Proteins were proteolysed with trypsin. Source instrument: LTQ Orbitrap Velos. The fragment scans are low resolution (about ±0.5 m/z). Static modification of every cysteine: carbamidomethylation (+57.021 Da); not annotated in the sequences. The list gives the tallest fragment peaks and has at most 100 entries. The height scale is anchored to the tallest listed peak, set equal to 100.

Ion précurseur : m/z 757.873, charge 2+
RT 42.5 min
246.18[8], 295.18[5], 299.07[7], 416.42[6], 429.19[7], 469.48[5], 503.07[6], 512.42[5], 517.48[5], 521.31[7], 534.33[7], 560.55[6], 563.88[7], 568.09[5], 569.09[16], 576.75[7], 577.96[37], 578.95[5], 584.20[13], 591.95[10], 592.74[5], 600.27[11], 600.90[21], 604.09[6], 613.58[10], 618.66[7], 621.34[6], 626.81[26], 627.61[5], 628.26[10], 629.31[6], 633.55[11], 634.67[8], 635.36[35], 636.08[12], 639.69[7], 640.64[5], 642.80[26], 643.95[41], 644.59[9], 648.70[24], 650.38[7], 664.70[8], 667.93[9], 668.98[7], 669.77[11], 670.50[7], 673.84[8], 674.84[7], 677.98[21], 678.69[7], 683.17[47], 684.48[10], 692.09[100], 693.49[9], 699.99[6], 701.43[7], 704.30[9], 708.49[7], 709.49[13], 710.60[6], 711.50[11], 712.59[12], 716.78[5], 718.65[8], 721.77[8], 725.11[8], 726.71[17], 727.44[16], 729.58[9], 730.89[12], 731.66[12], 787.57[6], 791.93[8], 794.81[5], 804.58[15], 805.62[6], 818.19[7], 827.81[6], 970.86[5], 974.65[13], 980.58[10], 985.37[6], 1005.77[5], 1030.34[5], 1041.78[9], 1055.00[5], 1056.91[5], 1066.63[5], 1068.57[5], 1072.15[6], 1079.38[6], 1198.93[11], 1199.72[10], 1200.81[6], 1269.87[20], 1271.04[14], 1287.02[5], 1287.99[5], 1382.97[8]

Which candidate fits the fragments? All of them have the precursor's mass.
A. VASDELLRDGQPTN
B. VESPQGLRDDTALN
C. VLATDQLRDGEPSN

B fits best.

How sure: 0.99
Peak labels: [(246.18, "y2"), (643.95, "y12^2"), (683.17, "b13-H2O^2"), (692.09, "b13^2"), (693.49, "b7-H2O"), (708.49, "y13^2"), (711.50, "b7"), (787.57, "y7-NH3"), (804.58, "y7"), (805.62, "y7 isotope"), (974.65, "y9"), (1199.72, "y11"), (1200.81, "y11 isotope"), (1382.97, "b13")]